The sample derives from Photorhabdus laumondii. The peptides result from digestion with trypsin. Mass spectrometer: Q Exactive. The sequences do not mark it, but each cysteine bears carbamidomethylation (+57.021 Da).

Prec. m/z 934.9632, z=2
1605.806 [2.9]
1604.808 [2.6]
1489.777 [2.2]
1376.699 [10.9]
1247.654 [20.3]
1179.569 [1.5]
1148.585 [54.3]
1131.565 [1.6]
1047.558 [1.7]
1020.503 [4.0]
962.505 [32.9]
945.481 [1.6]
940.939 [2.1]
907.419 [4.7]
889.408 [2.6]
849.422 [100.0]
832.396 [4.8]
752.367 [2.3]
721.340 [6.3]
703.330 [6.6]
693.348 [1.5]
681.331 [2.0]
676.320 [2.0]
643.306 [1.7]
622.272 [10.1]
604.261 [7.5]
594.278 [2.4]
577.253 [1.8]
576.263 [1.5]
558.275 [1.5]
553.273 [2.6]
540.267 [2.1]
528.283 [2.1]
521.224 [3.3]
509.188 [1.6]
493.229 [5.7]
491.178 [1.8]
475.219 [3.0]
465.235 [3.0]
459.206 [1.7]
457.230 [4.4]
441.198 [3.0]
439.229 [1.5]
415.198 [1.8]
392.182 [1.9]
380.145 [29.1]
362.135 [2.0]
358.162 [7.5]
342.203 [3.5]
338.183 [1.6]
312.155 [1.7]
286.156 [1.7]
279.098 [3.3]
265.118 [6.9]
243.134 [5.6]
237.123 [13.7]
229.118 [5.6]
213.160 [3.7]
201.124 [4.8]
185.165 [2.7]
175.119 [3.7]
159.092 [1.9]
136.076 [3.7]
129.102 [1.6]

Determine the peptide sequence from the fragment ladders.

A precursor at m/z 934.9632 with charge 2+ means a neutral mass of 1867.912 Da.

Reading from the C-terminal end, the y series starts at water plus a proton (19.018):
y1 175.119: +156.101 = R
y2 338.183: +163.064 = Y
y3 439.229: +101.046 = T
y4 553.273: +114.044 = N
y5 681.331: +128.058 = Q
y6 752.367: +71.036 = A
y7 849.422: +97.055 = P
y8 962.505: +113.083 = L/I
y9 1148.585: +186.080 = W
y10 1247.654: +99.069 = V
y11 1376.699: +129.045 = E
y12 1489.777: +113.078 = L/I
y13 1604.808: +115.031 = D
End of the y ladder to MH+: 264.11 = a gap consistent with T + Y

Start at 1.007 (a proton) and follow the b series from the N-terminus:
b2 265.118: +264.111 = a gap consistent with T + Y
b3 380.145: +115.027 = D
b4 493.229: +113.084 = L/I
b5 622.272: +129.043 = E
b6 721.340: +99.068 = V
b7 907.419: +186.079 = W
b8 1020.503: +113.084 = L/I

Reading, N- to C-terminus: <gap 264.111>DLEVWLPAQNTYR (unresolved stretches are given as masses). I and L are not distinguished.

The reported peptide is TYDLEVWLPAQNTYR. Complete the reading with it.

TY accounts for the 264.111 gap (calc. 264.111).
The peptide's calculated mass is 1867.910 Da.

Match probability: 99%
Assignments:
849.422	y7
1148.585	y9
962.505	y8
380.145	b3
1247.654	y10
237.123	a2
1376.699	y11
622.272	b5
358.162	DLE internal
604.261	b5-H2O
265.118	b2
703.330	b6-H2O
721.340	b6
493.229	b4
229.118	DL internal
243.134	LE internal
832.396	y7-NH3
201.124	DL-CO internal
907.419	b7
457.230	DLEV internal
1020.503	b8
136.076	Y immonium
175.119	y1
342.203	LEV internal
521.224	YDLE internal
279.098	YD internal
465.235	a4
475.219	b4-H2O
1605.806	y13 M+1
889.408	b7-H2O
553.273	y4
1604.808	y13
594.278	a5
752.367	y6
1489.777	y12
528.283	LEVW internal
681.331	y5
362.135	b3-H2O
392.182	YDL internal
159.092	W immonium
415.198	EVW internal
286.156	VW internal
1131.565	y9-NH3
945.481	y8-NH3
338.183	y2
693.348	a6
439.229	y3